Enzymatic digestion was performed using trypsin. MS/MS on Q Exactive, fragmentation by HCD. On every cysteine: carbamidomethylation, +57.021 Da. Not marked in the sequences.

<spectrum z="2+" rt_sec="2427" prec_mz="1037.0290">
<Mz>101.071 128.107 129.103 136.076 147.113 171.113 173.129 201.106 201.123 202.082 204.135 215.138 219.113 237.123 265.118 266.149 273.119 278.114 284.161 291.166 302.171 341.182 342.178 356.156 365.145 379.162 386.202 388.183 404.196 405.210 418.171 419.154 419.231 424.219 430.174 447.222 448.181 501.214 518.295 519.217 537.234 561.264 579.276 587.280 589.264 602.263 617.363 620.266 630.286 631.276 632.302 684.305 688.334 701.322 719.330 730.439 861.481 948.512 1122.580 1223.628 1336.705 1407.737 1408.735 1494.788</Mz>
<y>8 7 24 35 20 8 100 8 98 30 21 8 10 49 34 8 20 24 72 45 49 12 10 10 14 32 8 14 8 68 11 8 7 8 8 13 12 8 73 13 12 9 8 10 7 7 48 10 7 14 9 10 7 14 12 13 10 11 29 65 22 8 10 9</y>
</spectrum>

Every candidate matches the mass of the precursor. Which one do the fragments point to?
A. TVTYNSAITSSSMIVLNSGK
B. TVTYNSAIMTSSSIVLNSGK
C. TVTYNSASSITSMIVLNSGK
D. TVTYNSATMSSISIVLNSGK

Answer: A
Matches (b and y ions) = 17 for A, 14 for B, 15 for C and 13 for D.

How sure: 0.99
Assignments:
m/z 129.103: y1-18
m/z 136.076: Imm-Y
m/z 147.113: y1
m/z 173.129: a2
m/z 201.123: b2
m/z 202.082: internal NS
m/z 204.135: y2
m/z 215.138: internal IT
m/z 237.123: internal TY-28
m/z 265.118: internal TY
m/z 273.119: internal NSA
m/z 278.114: internal YN
m/z 284.161: b3-18
m/z 291.166: y3
m/z 302.171: b3
m/z 365.145: internal YNS
m/z 379.162: internal TYN
m/z 386.202: internal NSAI
m/z 388.183: y4-17
m/z 405.210: y4
m/z 447.222: b4-18
m/z 518.295: y5
m/z 561.264: b5-18
m/z 579.276: b5
m/z 617.363: y6
m/z 719.330: b7-18
m/z 730.439: y7
m/z 861.481: y8
m/z 948.512: y9
m/z 1122.580: y11
m/z 1223.628: y12
m/z 1336.705: y13
m/z 1407.737: y14
m/z 1408.735: y14 13C
m/z 1494.788: y15